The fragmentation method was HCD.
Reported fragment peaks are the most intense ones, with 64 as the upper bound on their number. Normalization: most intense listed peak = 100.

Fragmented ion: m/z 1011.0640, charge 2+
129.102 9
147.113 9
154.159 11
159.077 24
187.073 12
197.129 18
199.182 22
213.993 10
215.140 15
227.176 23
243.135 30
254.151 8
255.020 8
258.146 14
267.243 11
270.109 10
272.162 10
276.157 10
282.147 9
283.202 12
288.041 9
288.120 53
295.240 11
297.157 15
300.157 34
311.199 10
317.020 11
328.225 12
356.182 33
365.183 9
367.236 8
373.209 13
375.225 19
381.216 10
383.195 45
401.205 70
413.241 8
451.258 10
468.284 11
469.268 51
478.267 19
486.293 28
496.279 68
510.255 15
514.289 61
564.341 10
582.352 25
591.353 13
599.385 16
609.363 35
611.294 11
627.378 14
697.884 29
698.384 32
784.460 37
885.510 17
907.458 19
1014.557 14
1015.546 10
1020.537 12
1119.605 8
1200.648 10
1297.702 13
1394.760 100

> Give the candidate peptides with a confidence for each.
LLTGEIPPSVETPAQIVEK
Conf.: near certain

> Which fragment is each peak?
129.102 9 y1-H2O
147.113 9 y1
154.159 11 ?
159.077 24 ?
187.073 12 ?
197.129 18 ?
199.182 22 a2
213.993 10 ?
215.140 15 ?
227.176 23 b2
243.135 30 ?
254.151 8 internal-LTG-H2O
255.020 8 ?
258.146 14 y2-H2O
267.243 11 ?
270.109 10 internal-TGE-H2O
272.162 10 internal-LTG
276.157 10 y2
282.147 9 internal-PPS
283.202 12 ?
288.041 9 ?
288.120 53 internal-TGE
295.240 11 ?
297.157 15 internal-PAQ
300.157 34 internal-GEI
311.199 10 ?
317.020 11 ?
328.225 12 b3
356.182 33 ?
365.183 9 ?
367.236 8 b4-H2O
373.209 13 ?
375.225 19 y3
381.216 10 internal-PPSV
383.195 45 ?
401.205 70 internal-LTGE
413.241 8 ?
451.258 10 ?
468.284 11 ?
469.268 51 ?
478.267 19 ?
486.293 28 a5
496.279 68 b5-H2O
510.255 15 internal-PPSVE
514.289 61 b5
564.341 10 ?
582.352 25 ?
591.353 13 ?
599.385 16 ?
609.363 35 b6-H2O
611.294 11 ?
627.378 14 b6
697.884 29 y13²⁺
698.384 32 y13²⁺ 13C
784.460 37 y7
885.510 17 y8
907.458 19 ?
1014.557 14 y9
1015.546 10 ?
1020.537 12 ?
1119.605 8 ?
1200.648 10 y11
1297.702 13 y12
1394.760 100 y13